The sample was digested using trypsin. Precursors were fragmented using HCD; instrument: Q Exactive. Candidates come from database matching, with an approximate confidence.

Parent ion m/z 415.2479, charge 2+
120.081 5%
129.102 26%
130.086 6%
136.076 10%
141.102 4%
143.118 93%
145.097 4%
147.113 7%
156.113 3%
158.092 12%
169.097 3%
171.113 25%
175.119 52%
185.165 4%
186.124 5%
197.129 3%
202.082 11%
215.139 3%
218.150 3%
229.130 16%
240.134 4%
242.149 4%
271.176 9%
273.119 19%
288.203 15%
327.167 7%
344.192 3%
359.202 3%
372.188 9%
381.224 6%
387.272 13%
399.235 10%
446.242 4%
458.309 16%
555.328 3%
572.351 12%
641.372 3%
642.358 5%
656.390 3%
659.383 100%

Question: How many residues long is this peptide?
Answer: 8 residues long.

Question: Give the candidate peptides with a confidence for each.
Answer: AVSNAVIR
Match probability: 0.99

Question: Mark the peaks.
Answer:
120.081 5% [unassigned]
129.102 26% [unassigned]
130.086 6% [unassigned]
136.076 10% [unassigned]
141.102 4% [unassigned]
143.118 93% [a2]
145.097 4% [unassigned]
147.113 7% [unassigned]
156.113 3% [unassigned]
158.092 12% [y1-NH3]
169.097 3% [unassigned]
171.113 25% [b2]
175.119 52% [y1]
185.165 4% [unassigned]
186.124 5% [unassigned]
197.129 3% [unassigned]
202.082 11% [internal-SN]
215.139 3% [unassigned]
218.150 3% [unassigned]
229.130 16% [unassigned]
240.134 4% [b3-H2O]
242.149 4% [unassigned]
271.176 9% [y2-NH3]
273.119 19% [internal-SNA]
288.203 15% [y2]
327.167 7% [unassigned]
344.192 3% [a4]
359.202 3% [unassigned]
372.188 9% [b4]
381.224 6% [unassigned]
387.272 13% [y3]
399.235 10% [unassigned]
446.242 4% [unassigned]
458.309 16% [y4]
555.328 3% [y5-NH3]
572.351 12% [y5]
641.372 3% [y6-H2O]
642.358 5% [y6-NH3]
656.390 3% [unassigned]
659.383 100% [y6]

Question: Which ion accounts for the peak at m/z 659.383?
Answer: Assignment for m/z 659.383: y6, i.e. the last 6 residues (SNAVIR), charge 1+.

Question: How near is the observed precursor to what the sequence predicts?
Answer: The calculated m/z comes out at 415.2482, for an error of -0.6 ppm.

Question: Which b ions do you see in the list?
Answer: b2 and b4.

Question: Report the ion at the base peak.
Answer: Peak at m/z 659.383, assigned y6: the last 6 residues (SNAVIR), charge 1+.